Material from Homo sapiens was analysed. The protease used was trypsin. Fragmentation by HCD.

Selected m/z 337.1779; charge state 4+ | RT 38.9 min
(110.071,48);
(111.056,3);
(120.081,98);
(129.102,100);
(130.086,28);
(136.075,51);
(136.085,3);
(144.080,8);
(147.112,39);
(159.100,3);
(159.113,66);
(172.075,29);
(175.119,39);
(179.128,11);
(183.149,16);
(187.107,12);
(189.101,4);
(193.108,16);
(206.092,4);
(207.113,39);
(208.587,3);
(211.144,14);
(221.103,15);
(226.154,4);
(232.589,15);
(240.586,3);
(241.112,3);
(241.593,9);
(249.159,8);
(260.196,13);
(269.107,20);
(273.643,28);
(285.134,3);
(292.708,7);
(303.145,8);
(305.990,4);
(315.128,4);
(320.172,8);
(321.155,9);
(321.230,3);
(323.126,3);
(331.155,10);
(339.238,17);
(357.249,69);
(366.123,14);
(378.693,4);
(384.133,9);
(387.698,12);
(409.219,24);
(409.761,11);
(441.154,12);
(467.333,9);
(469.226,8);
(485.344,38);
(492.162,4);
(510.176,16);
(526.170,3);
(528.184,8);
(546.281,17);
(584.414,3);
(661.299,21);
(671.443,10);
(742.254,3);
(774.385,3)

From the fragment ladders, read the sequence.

Precursor: m/z 337.1779; charge: 4+; neutral mass: 1344.682 Da.

y ions: C-terminus first, starting mass water plus a proton (19.018):
y1 147.112: +128.094 = K
y2 260.196: +113.084 = L/I
y3 357.249: +97.053 = P
y4 485.344: +128.095 = K
y5 584.414: +99.070 = V
y6 671.443: +87.029 = S
Step from the last y ion to MH+: 674.25 = a stretch that the mass alone does not identify

b series, reading in from the N-terminus, initial value a proton (1.007):
b2 269.107: +268.100 = a gap, perhaps H + M
b3 384.133: +115.026 = D
b4 441.154: +57.021 = G
b5 528.184: +87.030 = S

The complement of y 671.443 lies 147.07 from b 528.184: F

These steps get as far as [268.100 Da]DGSFSVKPLK, leaving the gaps open. Read L as L or I.

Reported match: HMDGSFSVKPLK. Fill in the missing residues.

268.100 Da is HM, whose residues add up to 268.099.
The whole peptide comes to 1344.686 Da, against 1344.682 measured.

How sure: very strong, 99%
Marked peaks:
- imm(H), 110.07
- imm(F), 120.08
- y1-H2O, 129.10
- y1-NH3, 130.09
- y1, 147.11
- internal SV-CO, 159.11
- y3++, 179.13
- internal PL-CO, 183.15
- internal SV, 187.11
- internal PL, 211.14
- internal KP, 226.15
- a2, 241.11
- y2, 260.20
- b2, 269.11
- y5++, 292.71
- y3-H2O, 339.24
- y3, 357.25
- b3-H2O, 366.12
- b3, 384.13
- y7++, 409.76
- b4, 441.15
- y4-H2O, 467.33
- y4, 485.34
- b5-H2O, 510.18
- b5, 528.18
- y5, 584.41
- y6, 671.44